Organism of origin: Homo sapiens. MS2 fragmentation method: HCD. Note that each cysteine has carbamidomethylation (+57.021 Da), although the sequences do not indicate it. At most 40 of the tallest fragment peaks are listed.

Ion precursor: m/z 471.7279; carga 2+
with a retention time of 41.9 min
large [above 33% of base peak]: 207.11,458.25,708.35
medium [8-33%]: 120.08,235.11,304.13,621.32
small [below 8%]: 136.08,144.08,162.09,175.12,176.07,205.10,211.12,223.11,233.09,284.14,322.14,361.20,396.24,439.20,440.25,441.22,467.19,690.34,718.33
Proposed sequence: SFSYPWR
Posterior probability: 99%
Close rivals: none in contention
Elemental formula: C46H59N11O11 | Mass error: +1.8 ppm | Matched intensity: 91% | Order not fixed by the main ion series: S1-F2
Peak assignments: {"immonium F": 120.08, "immonium Y": 136.08, "y1": 175.12, "a2": 207.11, "b2": 235.11, "PW internal": 284.14, "b3-18": 304.13, "b3": 322.14, "y2": 361.20, "y3-17": 441.22, "y3": 458.25, "b4-18": 467.19, "y4": 621.32, "y5-18": 690.34, "y5": 708.35}